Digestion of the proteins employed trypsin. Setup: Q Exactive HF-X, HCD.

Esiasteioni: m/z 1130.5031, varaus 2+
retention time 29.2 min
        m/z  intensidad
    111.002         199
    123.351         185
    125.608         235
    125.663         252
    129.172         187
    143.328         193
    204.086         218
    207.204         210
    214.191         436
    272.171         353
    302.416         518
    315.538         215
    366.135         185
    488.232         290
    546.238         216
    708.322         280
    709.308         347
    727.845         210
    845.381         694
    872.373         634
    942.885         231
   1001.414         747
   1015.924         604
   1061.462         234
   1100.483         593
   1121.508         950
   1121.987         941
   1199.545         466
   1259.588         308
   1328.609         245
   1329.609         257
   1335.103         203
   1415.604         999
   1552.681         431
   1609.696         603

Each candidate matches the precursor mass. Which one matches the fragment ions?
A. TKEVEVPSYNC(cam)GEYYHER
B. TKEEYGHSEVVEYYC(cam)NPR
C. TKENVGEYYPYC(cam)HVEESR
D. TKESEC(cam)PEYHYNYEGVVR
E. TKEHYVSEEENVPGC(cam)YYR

Answer: B (TKEEYGHSEVVEYYC(cam)NPR).

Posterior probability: 0.99
Peak labels:
* 272.171 = y2
* 546.238 = y4
* 709.308 = y5
* 872.373 = y6
* 1001.414 = y7
* 1100.483 = y8
* 1199.545 = y9
* 1328.609 = y10
* 1415.604 = y11
* 1552.681 = y12
* 1609.696 = y13
* 1015.924 = y16++
* 488.232 = b4
* 708.322 = b6
* 845.381 = b7
* 1061.462 = b9
* 1259.588 = b11
* 942.885 = y15-NH3++
* 1121.508 = precursor-H2O++
* 1121.987 = precursor-NH3++
* 1329.609 = y10 M+1